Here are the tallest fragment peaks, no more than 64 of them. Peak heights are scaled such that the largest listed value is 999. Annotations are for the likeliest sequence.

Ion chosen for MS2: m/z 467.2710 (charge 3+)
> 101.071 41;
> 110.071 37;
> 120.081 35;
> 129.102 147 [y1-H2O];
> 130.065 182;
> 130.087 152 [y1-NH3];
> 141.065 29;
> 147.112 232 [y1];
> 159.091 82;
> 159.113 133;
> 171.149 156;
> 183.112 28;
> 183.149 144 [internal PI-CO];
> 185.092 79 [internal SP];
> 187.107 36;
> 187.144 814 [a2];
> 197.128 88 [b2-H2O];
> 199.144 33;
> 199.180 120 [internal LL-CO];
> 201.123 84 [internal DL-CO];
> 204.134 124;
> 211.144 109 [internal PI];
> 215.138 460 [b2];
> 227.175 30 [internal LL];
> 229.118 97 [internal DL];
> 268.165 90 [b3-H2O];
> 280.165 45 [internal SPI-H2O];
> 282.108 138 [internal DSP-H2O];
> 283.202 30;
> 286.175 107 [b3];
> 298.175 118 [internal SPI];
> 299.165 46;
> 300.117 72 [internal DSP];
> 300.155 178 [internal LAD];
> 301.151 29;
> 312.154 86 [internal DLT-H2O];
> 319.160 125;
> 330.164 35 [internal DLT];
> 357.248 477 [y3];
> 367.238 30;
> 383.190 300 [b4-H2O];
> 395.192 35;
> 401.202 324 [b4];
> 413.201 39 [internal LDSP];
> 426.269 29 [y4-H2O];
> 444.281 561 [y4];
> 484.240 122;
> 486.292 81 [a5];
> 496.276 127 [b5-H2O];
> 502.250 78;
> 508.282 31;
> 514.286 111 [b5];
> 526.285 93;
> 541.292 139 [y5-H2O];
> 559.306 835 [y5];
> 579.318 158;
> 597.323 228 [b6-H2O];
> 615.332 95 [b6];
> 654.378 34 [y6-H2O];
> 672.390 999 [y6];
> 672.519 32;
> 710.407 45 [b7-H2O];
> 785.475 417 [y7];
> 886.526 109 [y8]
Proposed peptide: TLADLTLLDSPIK 0.99
Formula: C63H110N14O21
Error: -4.2 ppm
Intensity explained: 83%
Protein's organism: Homo sapiens
Residues the ladder does not order: T1-L2, P11-I12

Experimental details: The specimen is from Homo sapiens. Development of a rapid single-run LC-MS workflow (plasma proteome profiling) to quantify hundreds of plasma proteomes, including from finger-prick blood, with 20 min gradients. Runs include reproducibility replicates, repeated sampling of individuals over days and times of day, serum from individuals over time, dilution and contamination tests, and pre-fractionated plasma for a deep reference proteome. The digest was prepared with trypsin. Frag. method: HCD.